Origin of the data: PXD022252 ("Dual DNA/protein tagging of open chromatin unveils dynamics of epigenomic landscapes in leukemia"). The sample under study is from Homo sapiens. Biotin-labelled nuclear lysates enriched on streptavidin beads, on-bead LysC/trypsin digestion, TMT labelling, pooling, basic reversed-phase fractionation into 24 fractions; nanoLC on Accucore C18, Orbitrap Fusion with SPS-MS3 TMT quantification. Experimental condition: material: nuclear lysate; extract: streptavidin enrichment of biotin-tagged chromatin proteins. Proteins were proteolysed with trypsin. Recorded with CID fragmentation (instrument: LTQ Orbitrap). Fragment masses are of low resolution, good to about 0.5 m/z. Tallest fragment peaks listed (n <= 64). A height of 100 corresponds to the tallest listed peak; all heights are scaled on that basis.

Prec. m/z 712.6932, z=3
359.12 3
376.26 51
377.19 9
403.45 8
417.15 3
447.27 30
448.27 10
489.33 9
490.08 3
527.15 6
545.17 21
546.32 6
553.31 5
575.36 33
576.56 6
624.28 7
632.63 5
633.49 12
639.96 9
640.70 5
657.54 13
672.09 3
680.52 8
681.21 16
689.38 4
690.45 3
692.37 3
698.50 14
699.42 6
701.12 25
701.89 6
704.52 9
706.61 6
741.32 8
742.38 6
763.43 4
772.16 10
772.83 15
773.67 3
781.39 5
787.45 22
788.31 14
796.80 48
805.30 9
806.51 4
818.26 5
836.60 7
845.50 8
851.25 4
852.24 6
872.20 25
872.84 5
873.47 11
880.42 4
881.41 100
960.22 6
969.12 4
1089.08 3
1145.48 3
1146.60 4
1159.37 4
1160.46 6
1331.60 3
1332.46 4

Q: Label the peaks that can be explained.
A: 376.26 [y1+], 447.27 [y2+], 575.36 [y3+], 704.52 [y4+], 805.30 [y5+], 489.33 [y7++], 698.50 [y11++], 796.80 [y13++], 417.15 [b4+], 545.17 [b5+], 741.32 [b7+], 1159.37 [b11+], 1331.60 [b13+], 781.39 [b15++], 845.50 [b16++], 527.15 [b5-H2O+], 657.54 [b13-H2O++], 772.83 [b15-H2O++ or b15-NH3++], 787.45 [y5-H2O+ or y13-H2O++], 377.19 [y1+ M+1], 448.27 [y2+ M+1], 546.32 [b5+ M+1]

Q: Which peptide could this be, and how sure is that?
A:
1. SLSEQPVMDTATATEQAK[TMT6plex], probability 0.99